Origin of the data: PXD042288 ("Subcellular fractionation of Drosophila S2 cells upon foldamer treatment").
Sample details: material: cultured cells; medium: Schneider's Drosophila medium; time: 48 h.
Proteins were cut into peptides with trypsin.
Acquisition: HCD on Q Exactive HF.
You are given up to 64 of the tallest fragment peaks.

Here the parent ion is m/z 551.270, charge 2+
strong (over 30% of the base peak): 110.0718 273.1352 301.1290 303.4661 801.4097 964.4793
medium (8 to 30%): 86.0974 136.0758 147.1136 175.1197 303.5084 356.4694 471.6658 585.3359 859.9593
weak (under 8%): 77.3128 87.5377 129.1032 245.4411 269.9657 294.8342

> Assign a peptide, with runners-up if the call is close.
* HYSEPLAER - very high, 99%

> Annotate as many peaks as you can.
imm L/I (86.0974); imm H (110.0718); imm Y (136.0758); y1 (175.1197); a2 (273.1352); b2 (301.1290); y5 (585.3359); y7 (801.4097); y8 (964.4793)

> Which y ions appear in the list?
y1, y5, y7 and y8.

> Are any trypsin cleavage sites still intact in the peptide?
Count: 0.

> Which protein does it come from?
RE23139p1 (CG32920, Q9VEC8), residues 88 to 96.

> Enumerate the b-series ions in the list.
b2.